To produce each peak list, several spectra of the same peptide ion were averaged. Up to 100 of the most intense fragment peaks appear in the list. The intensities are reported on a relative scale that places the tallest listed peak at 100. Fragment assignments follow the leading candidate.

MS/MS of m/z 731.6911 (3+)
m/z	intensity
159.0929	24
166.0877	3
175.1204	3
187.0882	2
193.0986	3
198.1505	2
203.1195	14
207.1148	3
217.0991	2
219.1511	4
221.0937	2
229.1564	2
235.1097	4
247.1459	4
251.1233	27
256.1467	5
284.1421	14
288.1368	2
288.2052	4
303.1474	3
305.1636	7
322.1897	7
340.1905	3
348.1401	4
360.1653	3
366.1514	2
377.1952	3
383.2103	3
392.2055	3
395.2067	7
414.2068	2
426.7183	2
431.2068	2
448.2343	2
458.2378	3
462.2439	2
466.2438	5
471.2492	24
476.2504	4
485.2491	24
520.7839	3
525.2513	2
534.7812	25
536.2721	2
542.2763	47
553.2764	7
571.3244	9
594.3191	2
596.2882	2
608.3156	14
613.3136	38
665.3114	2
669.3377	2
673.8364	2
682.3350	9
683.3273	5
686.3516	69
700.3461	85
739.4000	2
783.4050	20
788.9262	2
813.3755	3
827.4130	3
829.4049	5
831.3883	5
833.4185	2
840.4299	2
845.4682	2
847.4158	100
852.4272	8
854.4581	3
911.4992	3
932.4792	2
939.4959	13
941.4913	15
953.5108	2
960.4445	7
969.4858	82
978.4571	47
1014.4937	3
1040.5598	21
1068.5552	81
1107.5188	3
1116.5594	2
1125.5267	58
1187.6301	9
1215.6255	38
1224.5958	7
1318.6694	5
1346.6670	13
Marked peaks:
mz,ion
166.09,y1 +F
322.19,y2 +R
485.25,y3 +Y
542.28,y4 +G
613.31,y5 +A
700.35,y6 +S
847.42,y7 +F
978.46,y8 +M
1125.53,y9 +F
1224.60,y10 +V
458.24,b4
571.32,b5 +L
686.35,b6 +D
783.41,b7 +P
392.21,b7^2
969.49,b8 +W
1068.56,b9 +V
534.78,b9^2
1215.63,b10 +F
608.32,b10^2
1346.67,b11 +M
673.84,b11^2
1014.49,b17^2
305.16,y2-NH3
525.25,y4-NH3
596.29,y5-NH3
682.34,y6-H2O
829.40,y7-H2O
960.44,y8-H2O
1107.52,y9-H2O
941.49,a8
1040.56,a9
1187.63,a10
1318.67,a11
193.10,int. GY-CO
207.11,int. FS-CO
217.10,int. FS-H2O
219.15,int. VF-CO
221.09,int. GY
235.11,int. FS
247.15,int. VF
256.15,int. PW-CO
284.14,int. PW
348.14,int. MFS-H2O
366.15,int. MFS
377.20,int. GYR
383.21,int. PWV
448.23,int. AGYR
159.09,Imm-W
683.33,y6-H2O M+1
Shortlist:
1) DSVRLDPWVFMFSAGYRF (99%)
Modified residues: none; Theoretical neutral mass: 2192.0513 Da; From protein: Outer membrane protein W (ompW, P0A915); Location: 195-212; Organism: Escherichia coli

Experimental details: Organism of origin: Escherichia coli. Fragmentation was done with HCD.